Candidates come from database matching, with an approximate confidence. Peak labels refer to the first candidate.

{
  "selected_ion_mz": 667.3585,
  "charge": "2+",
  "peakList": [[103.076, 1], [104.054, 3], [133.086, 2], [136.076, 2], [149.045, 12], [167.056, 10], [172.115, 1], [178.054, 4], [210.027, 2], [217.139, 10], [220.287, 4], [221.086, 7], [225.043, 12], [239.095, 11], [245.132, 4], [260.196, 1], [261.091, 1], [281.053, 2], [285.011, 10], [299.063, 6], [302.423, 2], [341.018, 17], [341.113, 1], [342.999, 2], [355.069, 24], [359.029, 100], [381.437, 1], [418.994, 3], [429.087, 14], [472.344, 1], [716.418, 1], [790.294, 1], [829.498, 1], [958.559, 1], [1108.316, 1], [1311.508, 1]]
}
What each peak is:
* 104.054 = imm M
* 217.139 = a_2+
* 245.132 = b_2+
* 260.196 = y_2+
* 472.344 = y_4+
* 716.418 = y_6+
* 829.498 = y_7+
* 958.559 = y_8+
Candidate sequences:
- MLMEIEDVILK - probable
Elemental formula: C59H104N12O18S2 | Calculated mass: 1332.7033 Da | Bonds covered: 6 of 10 | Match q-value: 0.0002

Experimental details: The sample was digested using trypsin. Measurements were performed with Orbitrap Fusion as the instrument. Note that fragments of known charge are reported as if singly charged.